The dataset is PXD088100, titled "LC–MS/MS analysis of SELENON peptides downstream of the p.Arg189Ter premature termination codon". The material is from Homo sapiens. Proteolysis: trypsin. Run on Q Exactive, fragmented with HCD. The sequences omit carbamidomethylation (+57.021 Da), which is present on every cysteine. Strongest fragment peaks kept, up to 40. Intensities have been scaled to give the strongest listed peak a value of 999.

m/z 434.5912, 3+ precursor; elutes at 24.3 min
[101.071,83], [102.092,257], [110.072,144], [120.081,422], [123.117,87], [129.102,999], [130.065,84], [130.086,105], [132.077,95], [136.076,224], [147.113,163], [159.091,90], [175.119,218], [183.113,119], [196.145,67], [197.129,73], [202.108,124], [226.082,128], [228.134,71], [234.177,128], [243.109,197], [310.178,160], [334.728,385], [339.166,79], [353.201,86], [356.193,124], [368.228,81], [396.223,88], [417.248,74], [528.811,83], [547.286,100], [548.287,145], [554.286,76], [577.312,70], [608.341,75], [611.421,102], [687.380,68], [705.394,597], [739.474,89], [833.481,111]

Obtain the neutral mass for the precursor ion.
Take the m/z, subtract 1.00728, multiply what remains by 3, and you get 1300.752 Da.

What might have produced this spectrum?
#1 LNQLKPGLQYK (confidence 99%)

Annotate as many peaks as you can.
imm. Q	101.071
y1-H2O	129.102
y1-NH3	130.086
imm. Y	136.076
y1	147.113
b2	228.134
y2	310.178
b3-NH3	339.166
y6++	353.201
b3	356.193
int(PGLQ)	396.223
y7++	417.248
y5	608.341
y6	705.394
y7	833.481

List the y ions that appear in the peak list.
y1, y2, y5, y6 and y7.